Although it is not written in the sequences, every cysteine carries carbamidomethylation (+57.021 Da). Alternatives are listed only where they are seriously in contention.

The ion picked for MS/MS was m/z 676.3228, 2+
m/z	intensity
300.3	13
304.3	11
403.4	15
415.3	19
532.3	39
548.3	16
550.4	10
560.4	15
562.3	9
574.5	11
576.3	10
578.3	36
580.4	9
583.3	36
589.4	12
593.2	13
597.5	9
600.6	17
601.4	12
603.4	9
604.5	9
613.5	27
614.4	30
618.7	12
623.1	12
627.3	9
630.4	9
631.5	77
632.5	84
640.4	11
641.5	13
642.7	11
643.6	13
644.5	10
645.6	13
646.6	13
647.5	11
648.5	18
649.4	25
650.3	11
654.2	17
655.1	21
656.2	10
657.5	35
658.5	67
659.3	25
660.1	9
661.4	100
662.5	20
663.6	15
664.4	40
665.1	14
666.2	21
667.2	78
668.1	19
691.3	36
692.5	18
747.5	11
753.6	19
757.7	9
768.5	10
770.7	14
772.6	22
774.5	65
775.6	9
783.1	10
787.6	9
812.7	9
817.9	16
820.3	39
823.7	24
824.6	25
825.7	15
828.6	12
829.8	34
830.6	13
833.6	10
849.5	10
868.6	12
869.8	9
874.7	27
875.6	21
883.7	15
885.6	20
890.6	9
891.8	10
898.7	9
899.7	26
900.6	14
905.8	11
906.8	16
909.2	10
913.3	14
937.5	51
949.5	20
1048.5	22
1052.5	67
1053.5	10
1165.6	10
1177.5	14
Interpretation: DALDYLEEVER
Confidence: 0.99
PTMs: none
Molecular formula: C58H90N14O23
Precursor error: +0.5 ppm
Residues the ladder does not order: D1-A2
Fragment matches:
300.3: b3
304.3: y2
403.4: y3
415.3: b4
532.3: y4
578.3: b5
583.3: y9^2+
661.4: y5
662.5: y5 isotope
667.2: p-H2O^2+
691.3: b6
774.5: y6
775.6: y6 isotope
820.3: b7
937.5: y7
949.5: b8
1048.5: b9
1052.5: y8
1053.5: y8 isotope
1165.6: y9
1177.5: b10

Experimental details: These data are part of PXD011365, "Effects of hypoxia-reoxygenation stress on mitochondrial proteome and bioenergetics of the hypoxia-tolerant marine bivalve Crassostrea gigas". The specimen is from Magallana gigas. The sample: material: gill mitochondria; extract: phosphoprotein-enriched mitochondrial proteins. Proteins were proteolysed with trypsin. The fragment scans are low resolution (about ±0.5 m/z).